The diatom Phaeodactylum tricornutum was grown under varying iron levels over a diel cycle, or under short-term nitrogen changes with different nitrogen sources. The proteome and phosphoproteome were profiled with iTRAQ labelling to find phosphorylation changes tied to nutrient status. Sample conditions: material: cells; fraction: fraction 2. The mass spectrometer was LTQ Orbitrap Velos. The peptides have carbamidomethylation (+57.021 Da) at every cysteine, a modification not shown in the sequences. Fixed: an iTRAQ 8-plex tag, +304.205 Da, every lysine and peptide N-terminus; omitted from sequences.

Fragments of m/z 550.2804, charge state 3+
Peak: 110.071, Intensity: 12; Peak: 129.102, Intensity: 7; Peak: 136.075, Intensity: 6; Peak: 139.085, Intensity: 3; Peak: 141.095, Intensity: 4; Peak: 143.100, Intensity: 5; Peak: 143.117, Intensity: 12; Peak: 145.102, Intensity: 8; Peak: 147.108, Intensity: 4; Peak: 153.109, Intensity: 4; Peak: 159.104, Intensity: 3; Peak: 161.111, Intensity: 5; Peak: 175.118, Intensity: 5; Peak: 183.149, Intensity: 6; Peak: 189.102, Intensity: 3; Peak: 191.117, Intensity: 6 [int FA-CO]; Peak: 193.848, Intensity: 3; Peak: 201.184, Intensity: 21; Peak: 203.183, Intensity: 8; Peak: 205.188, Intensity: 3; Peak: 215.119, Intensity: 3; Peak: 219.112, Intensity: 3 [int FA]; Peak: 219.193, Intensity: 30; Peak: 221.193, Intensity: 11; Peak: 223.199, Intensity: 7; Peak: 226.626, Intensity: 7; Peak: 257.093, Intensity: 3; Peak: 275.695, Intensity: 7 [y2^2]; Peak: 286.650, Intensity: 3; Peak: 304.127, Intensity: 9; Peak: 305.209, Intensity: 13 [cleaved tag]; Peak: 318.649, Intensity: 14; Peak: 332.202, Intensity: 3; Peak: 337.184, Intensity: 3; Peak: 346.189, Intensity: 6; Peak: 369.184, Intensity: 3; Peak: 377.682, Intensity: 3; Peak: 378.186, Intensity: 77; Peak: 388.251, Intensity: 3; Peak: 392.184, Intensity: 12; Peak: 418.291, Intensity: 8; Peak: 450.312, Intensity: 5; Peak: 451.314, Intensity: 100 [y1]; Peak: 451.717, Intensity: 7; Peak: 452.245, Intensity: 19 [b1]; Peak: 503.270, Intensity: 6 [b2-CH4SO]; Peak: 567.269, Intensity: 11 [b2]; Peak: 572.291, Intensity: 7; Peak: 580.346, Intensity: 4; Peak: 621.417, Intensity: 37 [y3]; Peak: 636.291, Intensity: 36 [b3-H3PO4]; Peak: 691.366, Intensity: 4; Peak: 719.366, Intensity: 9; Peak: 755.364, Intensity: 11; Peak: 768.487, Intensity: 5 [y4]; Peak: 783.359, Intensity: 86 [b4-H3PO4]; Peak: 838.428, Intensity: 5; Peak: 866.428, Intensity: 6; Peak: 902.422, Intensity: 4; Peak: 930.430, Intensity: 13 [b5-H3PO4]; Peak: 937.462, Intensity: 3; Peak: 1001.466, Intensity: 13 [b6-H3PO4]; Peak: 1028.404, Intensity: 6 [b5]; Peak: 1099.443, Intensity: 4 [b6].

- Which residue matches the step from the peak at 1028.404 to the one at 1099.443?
  The residue mass of alanine (A) is 71.037, which matches the gap of 71.039.

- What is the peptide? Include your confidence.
  M[+15.9949]DS[+79.9663]FFAVK
Certainty: 99%
Close rivals: none in contention

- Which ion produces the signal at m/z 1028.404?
  m/z 1028.404: b5, the first 5 residues (MDSFF), charge 1+.

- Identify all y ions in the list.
  y1, y2, y3 and y4.

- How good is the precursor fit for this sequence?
  The error is 0.0 ppm relative to the theoretical m/z of 550.2804.

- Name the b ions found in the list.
  b1, b2, b5 and b6.